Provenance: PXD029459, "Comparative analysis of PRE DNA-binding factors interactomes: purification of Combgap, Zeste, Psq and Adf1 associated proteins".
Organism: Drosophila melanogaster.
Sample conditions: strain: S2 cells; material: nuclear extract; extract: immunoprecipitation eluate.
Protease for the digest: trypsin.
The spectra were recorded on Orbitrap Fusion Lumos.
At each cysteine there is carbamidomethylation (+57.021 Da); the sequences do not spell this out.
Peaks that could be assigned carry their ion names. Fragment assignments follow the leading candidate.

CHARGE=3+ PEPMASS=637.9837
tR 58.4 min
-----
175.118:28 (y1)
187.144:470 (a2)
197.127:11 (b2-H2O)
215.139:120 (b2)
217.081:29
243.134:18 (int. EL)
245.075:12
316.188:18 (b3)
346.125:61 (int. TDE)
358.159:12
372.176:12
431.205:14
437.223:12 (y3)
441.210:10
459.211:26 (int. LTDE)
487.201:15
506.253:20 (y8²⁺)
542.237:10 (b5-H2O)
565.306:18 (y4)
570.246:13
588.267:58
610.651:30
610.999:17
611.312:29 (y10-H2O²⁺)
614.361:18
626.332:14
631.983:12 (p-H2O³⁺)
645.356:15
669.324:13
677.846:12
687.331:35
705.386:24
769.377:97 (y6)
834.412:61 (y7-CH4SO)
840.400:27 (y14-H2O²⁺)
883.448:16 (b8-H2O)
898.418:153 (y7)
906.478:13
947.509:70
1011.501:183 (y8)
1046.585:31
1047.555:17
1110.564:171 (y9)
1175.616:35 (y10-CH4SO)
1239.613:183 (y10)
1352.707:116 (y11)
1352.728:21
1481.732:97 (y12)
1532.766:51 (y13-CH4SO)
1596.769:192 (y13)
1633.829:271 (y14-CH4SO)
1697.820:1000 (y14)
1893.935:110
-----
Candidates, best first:
1) TLTDELEVIEGM(+15.99)KFDR, 99%
Modifications: oxidation on M12
Chemical formula: C82H134N20O30S
Precursor mass error: -0.1 ppm
Matched intensity: 85%
Cleavages seen: 12 of 15
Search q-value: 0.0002
Taxon: Drosophila melanogaster
Precursor neutral mass: 1910.929 Da